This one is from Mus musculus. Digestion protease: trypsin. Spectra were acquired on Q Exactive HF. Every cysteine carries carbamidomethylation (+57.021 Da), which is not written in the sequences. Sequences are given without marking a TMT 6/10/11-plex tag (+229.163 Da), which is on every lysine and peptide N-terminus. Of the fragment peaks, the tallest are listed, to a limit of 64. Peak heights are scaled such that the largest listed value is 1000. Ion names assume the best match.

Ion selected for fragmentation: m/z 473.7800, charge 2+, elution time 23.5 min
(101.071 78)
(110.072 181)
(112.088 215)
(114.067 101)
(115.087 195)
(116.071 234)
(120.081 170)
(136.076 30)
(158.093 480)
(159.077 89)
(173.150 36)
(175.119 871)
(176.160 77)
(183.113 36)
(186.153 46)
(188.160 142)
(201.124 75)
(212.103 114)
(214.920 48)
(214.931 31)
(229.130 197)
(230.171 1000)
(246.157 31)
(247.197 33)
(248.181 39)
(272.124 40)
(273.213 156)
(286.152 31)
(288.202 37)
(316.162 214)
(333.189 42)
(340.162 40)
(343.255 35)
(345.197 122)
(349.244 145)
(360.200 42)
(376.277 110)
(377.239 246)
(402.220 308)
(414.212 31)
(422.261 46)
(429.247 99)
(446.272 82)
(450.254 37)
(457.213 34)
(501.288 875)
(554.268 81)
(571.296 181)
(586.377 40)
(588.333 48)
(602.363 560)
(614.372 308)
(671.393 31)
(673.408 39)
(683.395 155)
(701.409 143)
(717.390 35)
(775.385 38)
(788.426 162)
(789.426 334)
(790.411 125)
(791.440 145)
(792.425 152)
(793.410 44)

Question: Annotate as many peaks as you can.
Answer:
175.119: y1 +R
246.157: y2 +A
333.189: y3 +S
446.272: y4 +I
602.363: y6 +GV
345.197: b1 +D
402.220: b2 +G
501.288: b3 +V
614.372: b4 +I
701.409: b5 +S
158.093: y1-NH3
229.130: y2-NH3
316.162: y3-NH3
429.247: y4-NH3
683.395: b5-H2O
586.377: a4
673.408: a5
159.077: int SA
183.113: int IS-H2O
201.124: int IS
112.088: imm R-NH3
230.171: cleaved tag

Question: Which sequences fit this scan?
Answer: DGVISAR, 0.99

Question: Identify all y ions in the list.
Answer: y1, y2, y3, y4 and y6.

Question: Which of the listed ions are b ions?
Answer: b1, b2, b3, b4 and b5.

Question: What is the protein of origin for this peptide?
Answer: Proline dehydrogenase 1, mitochondrial (Prodh, Q9WU79), residues 191 to 197.